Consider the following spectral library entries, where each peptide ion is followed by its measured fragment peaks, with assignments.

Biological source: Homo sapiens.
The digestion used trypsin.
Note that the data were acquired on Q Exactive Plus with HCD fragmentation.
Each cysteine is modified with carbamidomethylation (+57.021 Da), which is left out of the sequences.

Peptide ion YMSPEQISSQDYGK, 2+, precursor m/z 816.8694
120.081   25 / 129.066   24 / 129.103   99 "y1-H2O" / 130.086   33 "y1-NH3" / 136.076   100 "imm Y" /
141.102   21 / 147.113   53 "y1" / 155.081   18 / 157.097   26 / 167.082   34 /
169.097   23 / 173.128   26 / 175.119   71 / 185.092   31 / 195.076   20 /
199.108   30 / 200.104   26 / 201.087   19 / 201.124   18 / 204.135   36 "y2" /
212.103   28 / 213.087   20 / 215.139   54 / 219.113   96 / 225.122   18 /
227.103   60 / 240.098   20 / 243.134   30 / 244.131   18 / 258.108   20 /
267.116   93 "a2" / 281.162   21 / 295.113   36 "b2" / 296.123   18 / 326.172   36 /
338.144   21 / 355.161   55 "internal-PEQ" / 367.199   41 "y3" / 402.247   17 / 436.192   21 /
438.270   32 / 442.195   18 "internal-SPEQ" / 451.231   19 / 626.297   18 "y11^2" / 697.313   27 "y6" /
758.412   22 / 784.342   69 "y7" / 803.417   19 / 805.375   18 / 850.374   21 /
897.432   33 "y8" / 963.451   18 / 973.530   22 / 1008.467   19 "y9-NH3" / 1025.492   17 "y9" /
1074.577   23 / 1101.523   18 / 1172.540   17 / 1188.552   24 / 1189.572   66 /
1251.589   27 "y11" / 1288.636   17 / 1338.619   18 "y12" / 1608.717   18
Est. probability: 99%

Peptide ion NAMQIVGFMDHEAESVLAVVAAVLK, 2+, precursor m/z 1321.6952
129.102   25 "y1-H2O" / 147.113   35 "y1" / 158.093   16 "a2" / 186.087   45 "b2" / 242.150   38 "internal-QI" /
260.106   36 "internal-MQ" / 260.197   70 "y2" / 270.181   15 "internal-IVG" / 289.133   19 "a3" / 317.128   67 "b3" /
334.154   19 / 341.218   29 "internal-QIV" / 359.265   40 "y3" / 430.302   53 "y4" / 445.186   100 "b4" /
501.340   60 "y5" / 530.277   17 "a5" / 541.244   24 "b5-NH3" / 558.270   77 "b5" / 600.408   54 "y6" /
657.338   33 "b6" / 699.477   23 "y7" / 770.512   24 "y8" / 787.342   18 "b14^2" / 821.853   53 "b15-H2O^2" /
830.858   47 "b15^2" / 861.433   15 "b8" / 866.393   15 / 871.389   72 "b16-H2O^2" / 880.395   27 "b16^2" /
883.596   21 "y9" / 917.342   18 / 928.423   16 "b17-NH3^2" / 936.934   50 "b17^2" / 963.448   17 "b18-H2O^2" /
963.947   30 "b18-NH3^2" / 972.454   64 "b18^2" / 993.526   25 "y19^2" / 1021.990   24 "b19^2" / 1043.058   19 "y20^2" /
1069.701   17 "y11" / 1085.432   16 / 1216.534   24 / 1269.788   28 "y13" / 1287.570   23 /
1313.184   18 "prec-NH3^2" / 1315.598   15 / 1373.600   21 "b12" / 1386.638   36 / 1398.830   17 "y14" /
1444.636   17 "b13" / 1485.703   24 / 1535.878   25 "y15" / 1573.680   21 "b14" / 1650.905   19 "y16" /
1759.791   16 "b16" / 1781.949   21 "y17" / 1872.868   19 "b17" / 1943.910   21 "b18" / 1986.052   45 "y19" /
1988.015   22 / 2042.987   20 "b19" / 2085.131   24 / 2086.108   26
Est. probability: 99%

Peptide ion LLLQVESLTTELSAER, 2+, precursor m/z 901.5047
120.081   55 / 129.102   8 / 131.118   19 / 133.043   8 / 136.076   22 /
155.118   7 / 158.093   9 "y1-NH3" / 159.092   7 / 175.119   60 "y1" / 183.113   14 "internal-SL-H2O" /
187.145   8 / 197.130   9 / 199.181   86 "a2" / 200.140   21 "internal-QV-CO" / 201.123   19 "internal-SL" /
211.109   6 "internal-VE-H2O" / 213.160   11 / 225.124   10 "internal-EL-H2O" / 227.176   100 "b2" / 228.134   12 "internal-QV" /
229.117   10 "internal-VE" / 229.994   10 / 230.078   12 / 235.108   7 / 242.149   77 "internal-LQ" /
243.132   7 "internal-EL" / 258.111   7 / 259.092   8 / 296.195   7 / 304.161   7 "y2" /
340.148   6 / 340.260   17 "b3" / 341.219   18 "internal-LQV" / 355.235   25 "internal-LLQ" / 357.288   13 /
375.198   9 "y3" / 409.279   10 / 454.301   8 "internal-LLQV" / 462.231   19 "y4" / 468.317   13 "b4" /
470.264   7 "internal-LQVE" / 540.280   7 / 558.289   8 "y5-NH3" / 575.316   23 "y5" / 576.901   7 /
704.355   16 "y6" / 746.958   11 / 775.623   7 / 805.407   33 "y7" / 806.393   11 /
853.414   8 / 906.455   63 "y8" / 1019.536   20 "y9" / 1106.570   69 "y10" / 1217.610   19 "y11-H2O" /
1218.607   20 "y11-H2O iso1" / 1235.611   90 "y11" / 1334.684   74 "y12" / 1342.184   8 / 1444.719   12 "y13-H2O" /
1445.712   19 "y13-NH3" / 1446.735   14 / 1462.743   26 "y13" / 1575.798   12
Est. probability: 99%